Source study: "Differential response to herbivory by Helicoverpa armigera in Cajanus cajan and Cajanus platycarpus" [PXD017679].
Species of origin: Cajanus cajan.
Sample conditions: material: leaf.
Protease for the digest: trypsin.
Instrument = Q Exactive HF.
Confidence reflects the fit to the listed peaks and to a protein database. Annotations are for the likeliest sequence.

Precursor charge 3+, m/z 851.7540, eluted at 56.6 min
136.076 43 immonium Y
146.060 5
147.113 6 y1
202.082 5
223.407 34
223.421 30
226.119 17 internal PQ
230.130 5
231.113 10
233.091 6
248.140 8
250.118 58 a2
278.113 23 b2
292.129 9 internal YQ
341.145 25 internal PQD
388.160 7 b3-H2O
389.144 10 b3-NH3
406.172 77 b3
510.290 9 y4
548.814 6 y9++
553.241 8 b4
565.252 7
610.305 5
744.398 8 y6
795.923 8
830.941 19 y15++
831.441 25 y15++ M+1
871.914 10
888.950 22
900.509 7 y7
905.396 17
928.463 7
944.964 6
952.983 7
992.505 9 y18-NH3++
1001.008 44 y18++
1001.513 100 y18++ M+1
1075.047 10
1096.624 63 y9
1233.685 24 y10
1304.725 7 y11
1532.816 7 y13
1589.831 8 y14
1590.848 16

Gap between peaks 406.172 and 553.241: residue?
Gap of 147.069 observed, consistent with residue mass 147.068 for phenylalanine (F).

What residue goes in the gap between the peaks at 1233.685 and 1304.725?
Here the gap is 71.040, a match for alanine (A) with its residue mass of 71.037.

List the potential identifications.
NYQFPQDAGPMAHPVRPHSYIK
Confidence: 99%

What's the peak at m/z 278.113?
That's b2 at m/z 278.113, in other words the first 2 residues (NY), charge 1+.

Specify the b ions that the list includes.
b2, b3 and b4.

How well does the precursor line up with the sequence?
Expected m/z 851.7534; deviation +0.7 ppm.

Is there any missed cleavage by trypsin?
No missed sites.